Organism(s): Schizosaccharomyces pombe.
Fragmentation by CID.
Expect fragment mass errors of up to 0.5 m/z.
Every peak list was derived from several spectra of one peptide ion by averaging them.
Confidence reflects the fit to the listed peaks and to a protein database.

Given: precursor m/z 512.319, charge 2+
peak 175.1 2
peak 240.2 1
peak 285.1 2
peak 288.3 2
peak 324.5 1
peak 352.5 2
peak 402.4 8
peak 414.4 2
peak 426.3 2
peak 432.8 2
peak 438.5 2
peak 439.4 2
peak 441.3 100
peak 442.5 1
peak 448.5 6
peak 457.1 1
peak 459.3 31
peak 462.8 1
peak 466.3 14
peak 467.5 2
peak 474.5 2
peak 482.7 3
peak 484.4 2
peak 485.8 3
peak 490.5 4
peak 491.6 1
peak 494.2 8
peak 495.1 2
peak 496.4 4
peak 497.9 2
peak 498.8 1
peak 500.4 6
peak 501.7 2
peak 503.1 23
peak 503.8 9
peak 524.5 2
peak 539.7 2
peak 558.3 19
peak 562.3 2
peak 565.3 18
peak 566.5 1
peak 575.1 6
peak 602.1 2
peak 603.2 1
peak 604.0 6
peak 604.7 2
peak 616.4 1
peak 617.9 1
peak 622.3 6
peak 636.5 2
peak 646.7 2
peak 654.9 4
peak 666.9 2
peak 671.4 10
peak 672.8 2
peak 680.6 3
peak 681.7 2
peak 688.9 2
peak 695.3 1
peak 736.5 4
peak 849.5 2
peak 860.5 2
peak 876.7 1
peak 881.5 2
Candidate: AAPLLVGNIR - 99%
Bond coverage: 7 of 9
Protein match: Cleavage factor two protein 2 (cft2, O74740)
Order not fixed by the main ion series: P3-L4
Interpreted peaks:
m/z 288.3: y2
m/z 402.4: y3
m/z 441.3: y8^2 or y4-18
m/z 459.3: y4
m/z 466.3: b5
m/z 503.1: prec-18^2
m/z 558.3: y5
m/z 565.3: b6
m/z 622.3: b7
m/z 671.4: y6
m/z 736.5: b8
m/z 849.5: b9
m/z 881.5: y8